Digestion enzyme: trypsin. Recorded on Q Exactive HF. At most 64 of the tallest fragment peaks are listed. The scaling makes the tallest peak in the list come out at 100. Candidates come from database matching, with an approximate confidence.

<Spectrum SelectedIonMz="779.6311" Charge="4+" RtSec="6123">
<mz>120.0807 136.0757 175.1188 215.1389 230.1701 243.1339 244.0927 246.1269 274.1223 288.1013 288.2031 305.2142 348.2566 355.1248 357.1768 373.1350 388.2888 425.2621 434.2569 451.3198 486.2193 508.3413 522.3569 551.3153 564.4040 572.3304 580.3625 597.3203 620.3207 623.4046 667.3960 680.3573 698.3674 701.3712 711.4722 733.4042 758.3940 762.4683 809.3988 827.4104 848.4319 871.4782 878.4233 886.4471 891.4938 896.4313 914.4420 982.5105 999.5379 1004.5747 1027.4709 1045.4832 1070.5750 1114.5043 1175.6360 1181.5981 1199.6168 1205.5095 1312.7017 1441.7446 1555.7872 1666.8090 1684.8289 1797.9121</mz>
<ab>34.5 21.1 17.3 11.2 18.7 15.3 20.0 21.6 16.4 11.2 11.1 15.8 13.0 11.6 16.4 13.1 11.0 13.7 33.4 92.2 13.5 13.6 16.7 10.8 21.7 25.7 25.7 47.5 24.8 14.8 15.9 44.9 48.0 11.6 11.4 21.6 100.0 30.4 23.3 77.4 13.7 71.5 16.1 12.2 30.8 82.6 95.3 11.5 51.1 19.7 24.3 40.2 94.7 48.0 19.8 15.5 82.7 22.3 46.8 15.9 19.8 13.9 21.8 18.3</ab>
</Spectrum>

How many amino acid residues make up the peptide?
23 residues long.

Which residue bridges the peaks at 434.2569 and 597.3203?
The peaks are 163.0634 apart, matching tyrosine (Y) with residue mass 163.0633.

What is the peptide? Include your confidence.
* (+304.21)-EYTESMC(+57.02)LLENELEAQLGEFHLR, probability 0.99

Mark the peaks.
120.0807 immonium F; 136.0757 immonium Y; 175.1188 y1; 215.1389 internal-LE-CO; 243.1339 internal-LE; 244.0927 internal-EN; 246.1269 internal-C(+57.02)L-CO; 274.1223 internal-C(+57.02)L; 288.2031 y2; 305.2142 intact tag; 355.1248 internal-ENE-H2O; 357.1768 internal-LEN; 373.1350 internal-ENE; 425.2621 y3; 434.2569 b1; 486.2193 internal-LENE; 572.3304 y4; 597.3203 b2; 680.3573 b3-H2O; 698.3674 b3; 701.3712 y5; 758.3940 y6; 809.3988 b4-H2O; 827.4104 b4; 871.4782 y7; 886.4471 a5; 896.4313 b5-H2O; 914.4420 b5; 982.5105 y8-NH3; 999.5379 y8; 1027.4709 b6-H2O; 1045.4832 b6; 1070.5750 y9; 1181.5981 y10-H2O; 1199.6168 y10; 1205.5095 b7; 1312.7017 y11; 1441.7446 y12; 1555.7872 y13; 1666.8090 y14-H2O; 1684.8289 y14; 1797.9121 y15

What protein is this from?
Rho family-interacting cell polarization regulator 1 (Ripor1, Q4FZU8), residues 186 to 208.